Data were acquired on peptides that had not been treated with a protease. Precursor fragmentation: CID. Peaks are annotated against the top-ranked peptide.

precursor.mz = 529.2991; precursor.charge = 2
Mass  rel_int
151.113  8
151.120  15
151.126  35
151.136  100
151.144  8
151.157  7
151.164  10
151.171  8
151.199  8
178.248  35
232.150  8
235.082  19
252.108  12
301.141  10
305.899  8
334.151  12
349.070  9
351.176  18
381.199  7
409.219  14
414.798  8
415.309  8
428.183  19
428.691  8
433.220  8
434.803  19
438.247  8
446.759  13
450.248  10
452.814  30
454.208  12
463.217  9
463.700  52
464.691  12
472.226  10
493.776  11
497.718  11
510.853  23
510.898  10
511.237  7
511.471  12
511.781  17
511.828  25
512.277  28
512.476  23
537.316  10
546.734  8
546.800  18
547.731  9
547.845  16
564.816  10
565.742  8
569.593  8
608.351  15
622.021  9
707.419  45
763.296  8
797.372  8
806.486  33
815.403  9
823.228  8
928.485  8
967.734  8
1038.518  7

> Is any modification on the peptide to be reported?
No modification to report.

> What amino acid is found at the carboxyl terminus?
F (phenylalanine).

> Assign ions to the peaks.
| m/z | ion |
|---|---|
| 707.42 | y(6) |
| 806.49 | y(7) |
| 235.08 | b(2)-NH3 |
| 351.18 | b(3) |
| 608.35 | y(5) |
| 409.22 | y(3) |
| 446.76 | b(8)++ |
| 252.11 | b(2) |
| 334.15 | b(3)-NH3 |
| 537.32 | y(4) |
| 450.25 | b(4) |
| 433.22 | b(4)-NH3 |
| 438.25 | b(8)-NH3++ |

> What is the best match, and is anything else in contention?
1) NHVVAKSRF 0.99

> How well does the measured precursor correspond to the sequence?
The theoretical value, m/z 529.2987, yields a relative error of +0.7 ppm.

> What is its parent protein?
Large ribosomal subunit protein eL20 (RPL18A, Q02543), residues 36 to 44.